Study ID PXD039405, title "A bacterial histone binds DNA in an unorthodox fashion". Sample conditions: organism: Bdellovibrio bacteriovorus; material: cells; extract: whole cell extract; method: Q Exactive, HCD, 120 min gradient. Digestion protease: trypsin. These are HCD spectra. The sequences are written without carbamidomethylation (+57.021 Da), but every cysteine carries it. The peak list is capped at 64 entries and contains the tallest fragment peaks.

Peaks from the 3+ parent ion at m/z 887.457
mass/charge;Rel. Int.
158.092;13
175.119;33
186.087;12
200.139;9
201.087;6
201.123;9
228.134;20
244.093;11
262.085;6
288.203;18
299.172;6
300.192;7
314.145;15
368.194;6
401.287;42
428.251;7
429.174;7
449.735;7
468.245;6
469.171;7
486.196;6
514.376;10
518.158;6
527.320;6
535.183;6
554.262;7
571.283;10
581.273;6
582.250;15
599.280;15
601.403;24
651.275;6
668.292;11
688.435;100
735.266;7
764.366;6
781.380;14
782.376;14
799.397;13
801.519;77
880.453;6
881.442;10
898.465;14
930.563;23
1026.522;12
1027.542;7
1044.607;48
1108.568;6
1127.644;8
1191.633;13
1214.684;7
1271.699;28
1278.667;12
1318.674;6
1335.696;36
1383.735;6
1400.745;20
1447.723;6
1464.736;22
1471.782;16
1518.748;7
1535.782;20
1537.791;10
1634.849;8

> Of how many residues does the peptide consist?
It has 25 residues.

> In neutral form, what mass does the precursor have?
2659.349 Da [(m/z − 1.00728) × 3].

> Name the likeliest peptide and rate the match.
- NAQDGISLVQVAEGSM(ox)NEISSILIR (99%)

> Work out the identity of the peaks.
y1 at 175.119 | y2 at 288.203 | y3 at 401.287 | y4 at 514.376 | y5 at 601.403 | y6 at 688.435 | y7 at 801.519 | y8 at 930.563 | y9 at 1044.607 | y10 at 1191.633 | y11 at 1278.667 | y12 at 1335.696 | y13 at 1464.736 | y14 at 1535.782 | y15 at 1634.849 | b2 at 186.087 | b3 at 314.145 | b4 at 429.174 | b5 at 486.196 | b6 at 599.280 | b8 at 799.397 | b9 at 898.465 | b10 at 1026.522 | y10-CH4SO at 1127.644 | y12-CH4SO at 1271.699 | y12-NH3 at 1318.674 | y13-CH4SO at 1400.745 | y13-NH3 at 1447.723 | y14-CH4SO at 1471.782 | y14-NH3 at 1518.748 | b5-NH3 at 469.171 | b6-H2O at 581.273 | b6-NH3 at 582.250 | b8-H2O at 781.380 | b8-NH3 at 782.376 | b9-H2O at 880.453 | b11-NH3 at 1108.568 | a2 at 158.092 | a6 at 571.283 | internal-VQ-CO at 200.139 | internal-AE at 201.087 | internal-IS at 201.123 | internal-VQ at 228.134 | internal-QD at 244.093 | internal-M(ox)N at 262.085 | internal-QVA at 299.172 | internal-SLV at 300.192 | internal-SLVQ at 428.251

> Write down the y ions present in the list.
y1, y2, y3, y4, y5, y6, y7, y8, y9, y10, y11, y12, y13, y14 and y15.

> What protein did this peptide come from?
Flagellin (fliC3, Q6H8R4, Bdellovibrio bacteriovorus), residues 67 to 91; it is shared, with other genes numbering 2.

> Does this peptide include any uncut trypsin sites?
Count: 0.

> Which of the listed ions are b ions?
b2, b3, b4, b5, b6, b8, b9 and b10.